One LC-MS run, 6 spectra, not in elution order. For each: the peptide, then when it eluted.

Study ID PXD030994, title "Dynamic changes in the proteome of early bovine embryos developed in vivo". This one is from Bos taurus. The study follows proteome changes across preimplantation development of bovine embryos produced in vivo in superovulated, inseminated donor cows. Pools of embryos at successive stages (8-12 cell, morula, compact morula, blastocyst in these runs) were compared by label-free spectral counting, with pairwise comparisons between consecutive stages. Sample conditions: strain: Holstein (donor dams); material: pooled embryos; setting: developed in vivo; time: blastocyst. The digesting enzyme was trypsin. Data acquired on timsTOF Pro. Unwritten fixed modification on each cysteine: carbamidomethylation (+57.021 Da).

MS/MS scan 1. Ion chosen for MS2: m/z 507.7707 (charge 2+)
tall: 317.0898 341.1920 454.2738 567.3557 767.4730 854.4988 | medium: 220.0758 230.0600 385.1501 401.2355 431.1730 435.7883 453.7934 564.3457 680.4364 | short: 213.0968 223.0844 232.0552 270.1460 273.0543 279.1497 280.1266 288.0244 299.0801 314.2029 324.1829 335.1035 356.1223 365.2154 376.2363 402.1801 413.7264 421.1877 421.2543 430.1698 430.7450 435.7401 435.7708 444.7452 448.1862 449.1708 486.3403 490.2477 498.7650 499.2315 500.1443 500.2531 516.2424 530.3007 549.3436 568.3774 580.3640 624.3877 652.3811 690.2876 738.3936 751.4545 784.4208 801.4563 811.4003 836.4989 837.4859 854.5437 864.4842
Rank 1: CSSILIHGK
Estimated confidence: 0.99
Identified fragments:
a2: 220.0758
b2-18: 230.0600
int(SIL): 314.2029
b3-18: 317.0898
b3: 335.1035
y3: 341.1920
int(SSIL): 401.2355
int(LIHG): 421.2543
b4-18: 430.1698
b4: 448.1862
y4: 454.2738
p-18^2+: 498.7650
y5: 567.3557
y6: 680.4364
y7: 767.4730
b7: 811.4003
y8-18: 836.4989
y8-17: 837.4859
y8: 854.4988
Recorded at 10.6 min

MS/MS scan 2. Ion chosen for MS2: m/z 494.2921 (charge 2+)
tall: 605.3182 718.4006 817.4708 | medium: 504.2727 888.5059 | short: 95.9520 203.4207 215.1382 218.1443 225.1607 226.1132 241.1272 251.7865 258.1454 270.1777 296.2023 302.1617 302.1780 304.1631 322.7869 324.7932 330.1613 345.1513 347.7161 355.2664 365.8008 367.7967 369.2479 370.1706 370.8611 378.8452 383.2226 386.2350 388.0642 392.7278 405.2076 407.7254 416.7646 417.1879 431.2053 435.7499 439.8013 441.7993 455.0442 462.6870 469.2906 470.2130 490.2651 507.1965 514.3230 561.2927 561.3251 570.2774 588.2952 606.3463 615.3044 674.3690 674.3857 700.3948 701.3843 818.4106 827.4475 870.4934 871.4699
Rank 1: VAVLTVTER
Estimated confidence: 0.99
Identified fragments:
int(LT): 215.1382
b3: 270.1777
y2: 304.1631
int(VTE): 330.1613
y3: 405.2076
y8-18^2+: 435.7499
y4: 504.2727
y5-17: 588.2952
y5: 605.3182
y6-18: 700.3948
y6-17: 701.3843
y6: 718.4006
y7: 817.4708
y8-18: 870.4934
y8-17: 871.4699
y8: 888.5059
Recorded at 33.2 min

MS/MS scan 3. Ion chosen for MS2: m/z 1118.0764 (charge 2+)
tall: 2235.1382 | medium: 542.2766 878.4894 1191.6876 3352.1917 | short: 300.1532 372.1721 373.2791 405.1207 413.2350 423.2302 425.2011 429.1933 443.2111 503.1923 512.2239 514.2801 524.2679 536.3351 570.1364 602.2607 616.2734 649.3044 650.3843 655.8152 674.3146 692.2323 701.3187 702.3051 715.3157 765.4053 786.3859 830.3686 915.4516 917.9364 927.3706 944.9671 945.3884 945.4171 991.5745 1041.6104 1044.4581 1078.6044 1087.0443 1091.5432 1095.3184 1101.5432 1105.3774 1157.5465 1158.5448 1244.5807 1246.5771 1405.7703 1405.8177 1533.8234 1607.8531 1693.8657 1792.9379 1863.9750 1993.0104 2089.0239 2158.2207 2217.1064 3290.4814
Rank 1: ELEAVCQDVLSLLDNYLIK
Estimated confidence: 0.99
Identified fragments:
int(EAV): 300.1532
b3: 372.1721
y3: 373.2791
int(LEAV): 413.2350
b4-18: 425.2011
b4: 443.2111
a5: 514.2801
b5-18: 524.2679
y4: 536.3351
b5: 542.2766
y5: 650.3843
a6: 674.3146
b6: 702.3051
y6: 765.4053
b7: 830.3686
y7: 878.4894
b8-18: 927.3706
b8: 945.3884
y8: 991.5745
b9: 1044.4581
y9: 1078.6044
b10: 1157.5465
y10: 1191.6876
b11: 1244.5807
y12: 1405.7703
y13: 1533.8234
y14: 1693.8657
y15: 1792.9379
y16: 1863.9750
y17: 1993.0104
b18: 2089.0239
p: 2235.1382
Recorded at 101.1 min

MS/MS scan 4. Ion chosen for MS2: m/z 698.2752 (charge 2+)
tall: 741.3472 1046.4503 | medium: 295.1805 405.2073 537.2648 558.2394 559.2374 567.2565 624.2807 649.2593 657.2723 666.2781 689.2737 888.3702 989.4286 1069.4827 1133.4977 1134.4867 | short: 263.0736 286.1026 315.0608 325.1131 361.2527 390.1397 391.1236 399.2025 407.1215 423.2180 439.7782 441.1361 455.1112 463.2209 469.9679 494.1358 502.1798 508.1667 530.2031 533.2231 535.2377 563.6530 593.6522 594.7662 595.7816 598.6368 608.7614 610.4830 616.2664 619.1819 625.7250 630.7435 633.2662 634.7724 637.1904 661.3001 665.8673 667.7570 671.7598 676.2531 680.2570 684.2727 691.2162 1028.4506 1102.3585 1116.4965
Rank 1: DM[+15.9949]SGTM[+15.9949]GFNEFK
Estimated confidence: 0.99
Identified fragments:
b2: 263.0736
b3-64: 286.1026
y3-18: 405.2073
b4: 407.1215
y3: 423.2180
b5: 508.1667
y4: 537.2648
y10-18^2+: 558.2394
y10^2+: 567.2565
b6-18: 637.1904
p-64^2+: 666.2781
p-18^2+: 689.2737
y6: 741.3472
y7: 888.3702
y8: 989.4286
y9-18: 1028.4506
y9: 1046.4503
y10-64: 1069.4827
b10: 1102.3585
y10: 1133.4977
Recorded at 36.8 min

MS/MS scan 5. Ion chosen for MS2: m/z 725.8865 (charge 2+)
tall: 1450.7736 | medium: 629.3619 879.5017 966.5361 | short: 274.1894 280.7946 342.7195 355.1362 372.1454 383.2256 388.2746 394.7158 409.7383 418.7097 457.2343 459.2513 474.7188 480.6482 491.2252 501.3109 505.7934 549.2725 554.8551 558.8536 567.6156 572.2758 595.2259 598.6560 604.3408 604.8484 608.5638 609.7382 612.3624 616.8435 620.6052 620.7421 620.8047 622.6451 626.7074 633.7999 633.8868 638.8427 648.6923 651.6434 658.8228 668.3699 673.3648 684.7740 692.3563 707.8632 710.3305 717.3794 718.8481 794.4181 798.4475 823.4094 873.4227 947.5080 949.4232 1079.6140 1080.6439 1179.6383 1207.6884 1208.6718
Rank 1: DQQLSHLQNLVR
Estimated confidence: 0.99
Identified fragments:
y2: 274.1894
b3: 372.1454
int(QQLS): 457.2343
y4: 501.3109
b5: 572.2758
y10^2+: 604.3408
y5: 629.3619
b11^2+: 638.8427
y11^2+: 668.3699
p-17^2+: 717.3794
y7: 879.5017
y8: 966.5361
y9: 1079.6140
y10: 1207.6884
Recorded at 46.1 min

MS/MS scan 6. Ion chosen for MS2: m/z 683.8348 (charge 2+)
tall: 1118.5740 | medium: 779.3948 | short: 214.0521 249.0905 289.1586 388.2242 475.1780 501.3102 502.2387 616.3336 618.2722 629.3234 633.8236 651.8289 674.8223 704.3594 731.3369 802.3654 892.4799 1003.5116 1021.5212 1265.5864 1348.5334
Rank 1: TM[+15.9949]PELYDLVNR
Estimated confidence: 0.99
Identified fragments:
b2: 249.0905
y2: 289.1586
y3: 388.2242
b4: 475.1780
y4: 501.3102
y5: 616.3336
int(PELYD): 618.2722
p-64^2+: 651.8289
p-18^2+: 674.8223
y6: 779.3948
y7: 892.4799
y8-18: 1003.5116
y8: 1021.5212
y9: 1118.5740
Recorded at 57.5 min